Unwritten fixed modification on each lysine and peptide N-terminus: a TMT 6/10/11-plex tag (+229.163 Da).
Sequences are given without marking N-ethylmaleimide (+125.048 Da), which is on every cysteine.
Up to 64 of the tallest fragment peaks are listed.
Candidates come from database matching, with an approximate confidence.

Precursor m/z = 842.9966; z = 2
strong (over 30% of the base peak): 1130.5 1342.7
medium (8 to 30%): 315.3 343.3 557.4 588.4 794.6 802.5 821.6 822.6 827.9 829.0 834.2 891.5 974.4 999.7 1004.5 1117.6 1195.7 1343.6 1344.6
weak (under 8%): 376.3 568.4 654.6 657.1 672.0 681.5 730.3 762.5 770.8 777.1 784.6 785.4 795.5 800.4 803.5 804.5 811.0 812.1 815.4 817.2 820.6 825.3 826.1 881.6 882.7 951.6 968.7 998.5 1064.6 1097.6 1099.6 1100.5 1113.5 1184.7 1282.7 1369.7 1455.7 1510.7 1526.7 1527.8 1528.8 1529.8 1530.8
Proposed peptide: LPQLLSSESVNLR
Estimated probability: 0.99
Other contenders: n/a
Mods: only the fixed ones
Formula: C71[13C]4H130N19[15N]O23
Monoisotopic mass: 1683.9722 Da
Bonds covered: 9 of 12
Neutral mass: 1683.979 Da
Order not fixed by the main ion series: P2-Q3, V10-L12
Peak identities:
a1 315.3
b1 343.3
b3 568.4
y5 588.4
y12 2+ 672.0
b4 681.5
b5 794.6
b5 iso1 795.5
y7 804.5
precursor-H2O 2+ 834.2
b6 881.6
y8 891.5
b7-NH3 951.6
b7 968.7
y9 1004.5
b8 1097.6
y10-H2O 1099.6
y10 1117.6
b9 1184.7
y12 1342.7
y12 iso1 1343.6
b12 1510.7

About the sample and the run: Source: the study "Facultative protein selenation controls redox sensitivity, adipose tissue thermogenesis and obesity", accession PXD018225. Organism(s): Mus musculus. The peptides result from digestion with trypsin. Spectra were recorded on LTQ Orbitrap Velos using CID fragmentation. Fragment m/z values are accurate only to about 0.5.